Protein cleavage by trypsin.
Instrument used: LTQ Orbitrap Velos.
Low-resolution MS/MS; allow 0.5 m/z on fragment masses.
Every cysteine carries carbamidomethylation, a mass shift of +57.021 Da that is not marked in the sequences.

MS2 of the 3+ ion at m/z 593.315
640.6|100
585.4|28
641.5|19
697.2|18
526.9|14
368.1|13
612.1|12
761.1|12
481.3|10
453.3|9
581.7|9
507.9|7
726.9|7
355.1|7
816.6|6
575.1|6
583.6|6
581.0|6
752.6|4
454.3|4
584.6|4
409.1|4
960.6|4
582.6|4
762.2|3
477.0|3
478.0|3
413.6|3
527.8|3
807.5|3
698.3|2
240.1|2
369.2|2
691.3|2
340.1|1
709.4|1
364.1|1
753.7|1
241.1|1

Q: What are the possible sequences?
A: EQQIGGIVQVGAHGTGAR (prob. 99%)

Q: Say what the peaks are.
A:
240.1,b2-H2O
368.1,b3-H2O
369.2,b3-H2O M+1
481.3,b4-H2O
526.9,y11++ or b10++
581.7,b12-H2O++
583.6,y12++
585.4,a6
612.1,y13++
640.6,y14++
697.2,y15++
761.1,y16++